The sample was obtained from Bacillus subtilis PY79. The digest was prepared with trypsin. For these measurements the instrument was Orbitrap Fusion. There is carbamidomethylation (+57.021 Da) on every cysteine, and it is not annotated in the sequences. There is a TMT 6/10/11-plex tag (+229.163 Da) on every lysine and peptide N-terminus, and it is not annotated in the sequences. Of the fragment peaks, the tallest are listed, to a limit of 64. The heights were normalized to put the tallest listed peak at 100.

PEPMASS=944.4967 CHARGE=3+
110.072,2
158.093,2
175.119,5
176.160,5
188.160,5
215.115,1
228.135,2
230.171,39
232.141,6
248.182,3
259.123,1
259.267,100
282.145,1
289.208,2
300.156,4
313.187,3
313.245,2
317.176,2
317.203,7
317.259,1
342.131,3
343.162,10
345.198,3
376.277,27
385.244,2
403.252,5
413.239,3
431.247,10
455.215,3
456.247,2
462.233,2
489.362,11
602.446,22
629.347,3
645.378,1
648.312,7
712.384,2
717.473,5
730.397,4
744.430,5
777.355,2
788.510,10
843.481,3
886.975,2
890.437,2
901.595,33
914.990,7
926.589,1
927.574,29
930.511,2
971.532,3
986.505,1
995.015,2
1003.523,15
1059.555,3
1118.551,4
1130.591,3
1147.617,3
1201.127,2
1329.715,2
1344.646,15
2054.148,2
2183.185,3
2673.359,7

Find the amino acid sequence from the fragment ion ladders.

The precursor ion at m/z 944.4967 carries charge 3+, so its neutral mass is 2830.468 Da.

y series, C-terminal residue first, counted from water plus a proton (19.018):
y1 175.119: +156.101 = R
y2 232.141: +57.022 = G
y4 462.233: +230.092 = a gap consistent with E + T, or M + V
y5 648.312: +186.079 = W
y6 777.355: +129.043 = E
y7 890.437: +113.082 = L/I
y8 1003.523: +113.086 = L/I
y9 1118.551: +115.028 = D
y11 1344.646: +226.095 = a gap consistent with E + P
Beyond the last y ion, up to the whole peptide (MH+): 1486.83 = an unassigned stretch

b ladder (N-terminus first), start = proton (1.007):
b1 317.203: +316.196 = S with the terminal +229.16
b2 431.247: +114.044 = N
b4 629.347: +198.100 = a gap consistent with P + T
b5 730.397: +101.050 = T
b6 843.481: +113.084 = L/I
b7 930.511: +87.030 = S
b8 1059.555: +129.044 = E
b9 1130.591: +71.036 = A

Given the precursor mass, the b ion at 1130.591 and the y ion at 1344.646 break bonds that are 357.25 apart: K(+229.16)

Together the steps give SN[198.100 Da]TLSEAK[226.095 Da]DLLEW[230.092 Da]GR, with each open stretch written as its mass. L is written for L/I.

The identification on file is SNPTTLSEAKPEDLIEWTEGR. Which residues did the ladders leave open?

198.100 = PT (calculated 198.100)
226.095 = PE (calculated 226.095)
230.092 = TE (calculated 230.090)
Total: 2830.475 Da calculated, 2830.468 Da from the precursor.

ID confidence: near certain, 99%
Fragment annotation:
y1-NH3: 158.093
y1: 175.119
y2-NH3: 215.115
intact tag: 230.171
y2: 232.141
PTT-H2O internal: 282.145
a1: 289.208
PTT internal: 300.156
b1: 317.203
PED internal: 342.131
a2: 403.252
b2-H2O: 413.239
b2: 431.247
PEDL internal: 455.215
y4: 462.233
b4: 629.347
SEAK internal: 645.378
y5: 648.312
b5-H2O: 712.384
b5: 730.397
b10++: 744.430
y6: 777.355
b6: 843.481
y13++: 886.975
y7: 890.437
b13++: 914.990
b7: 930.511
b14++: 971.532
y8-NH3: 986.505
y15++: 995.015
y8: 1003.523
b8: 1059.555
y9: 1118.551
b9: 1130.591
y19++: 1201.127
y11: 1344.646